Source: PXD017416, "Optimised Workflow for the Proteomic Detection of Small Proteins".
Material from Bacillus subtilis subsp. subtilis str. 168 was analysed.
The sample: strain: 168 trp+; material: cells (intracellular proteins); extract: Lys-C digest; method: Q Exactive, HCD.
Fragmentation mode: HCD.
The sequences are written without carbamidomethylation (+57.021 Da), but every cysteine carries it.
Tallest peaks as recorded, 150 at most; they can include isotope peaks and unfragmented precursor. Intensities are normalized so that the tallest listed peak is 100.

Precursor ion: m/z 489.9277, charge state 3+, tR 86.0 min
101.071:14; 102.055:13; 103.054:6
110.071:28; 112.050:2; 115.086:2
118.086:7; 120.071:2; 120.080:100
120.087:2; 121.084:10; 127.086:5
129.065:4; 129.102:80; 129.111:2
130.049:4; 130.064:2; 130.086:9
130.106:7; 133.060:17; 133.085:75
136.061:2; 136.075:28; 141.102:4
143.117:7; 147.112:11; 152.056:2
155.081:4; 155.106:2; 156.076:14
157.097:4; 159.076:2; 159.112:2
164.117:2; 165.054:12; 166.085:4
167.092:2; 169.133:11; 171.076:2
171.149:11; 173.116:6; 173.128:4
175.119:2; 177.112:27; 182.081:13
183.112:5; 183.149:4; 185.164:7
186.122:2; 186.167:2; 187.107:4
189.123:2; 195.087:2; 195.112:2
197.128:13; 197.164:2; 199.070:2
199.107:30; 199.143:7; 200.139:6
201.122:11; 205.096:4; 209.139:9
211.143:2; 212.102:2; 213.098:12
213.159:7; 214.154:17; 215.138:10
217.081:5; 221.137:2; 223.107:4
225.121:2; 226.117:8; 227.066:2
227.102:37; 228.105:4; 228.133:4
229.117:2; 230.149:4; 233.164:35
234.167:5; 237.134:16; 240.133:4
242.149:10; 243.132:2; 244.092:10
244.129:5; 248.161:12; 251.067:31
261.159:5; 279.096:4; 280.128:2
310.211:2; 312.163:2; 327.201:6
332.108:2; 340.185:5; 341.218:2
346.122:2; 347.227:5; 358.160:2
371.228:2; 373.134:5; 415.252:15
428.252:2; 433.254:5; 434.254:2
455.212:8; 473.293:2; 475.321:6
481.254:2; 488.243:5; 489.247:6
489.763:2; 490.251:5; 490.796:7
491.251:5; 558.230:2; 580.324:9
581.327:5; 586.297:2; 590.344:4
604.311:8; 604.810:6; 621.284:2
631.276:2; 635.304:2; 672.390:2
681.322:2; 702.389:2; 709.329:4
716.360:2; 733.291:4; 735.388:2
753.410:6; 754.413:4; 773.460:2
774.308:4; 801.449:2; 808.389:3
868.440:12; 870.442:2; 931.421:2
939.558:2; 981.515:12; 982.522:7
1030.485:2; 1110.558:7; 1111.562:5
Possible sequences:
* IFPEIDYDKVTK [secure, 99%]
Mods: none
Chemical formula: C69H106N14O21
Theoretical neutral mass: 1466.7657 Da
Mass error: -3.0 ppm
Explained intensity: 34%
Bonds covered: 10 of 11
Species: Bacillus subtilis
Neutral mass: 1466.761 Da
Peak annotations:
  102.06 Imm-E
  120.08 Imm-F
  121.08 Imm-F+i
  129.10 y1-H2O
  130.09 y1-NH3
  136.08 Imm-Y
  147.11 y1
  230.15 y2-H2O
  233.16 a2
  234.17 a2+i
  248.16 y2
  261.16 b2
  340.19 int PEI
  347.23 y3
  358.16 int EID
  455.21 int PEID
  475.32 y4
  590.34 y5
  604.31 y10(2+)
  604.81 y10(2+)+i
  753.41 y6
  754.41 y6+i
  868.44 y7
  981.52 y8
  982.52 y8+i
  1110.56 y9
  1111.56 y9+i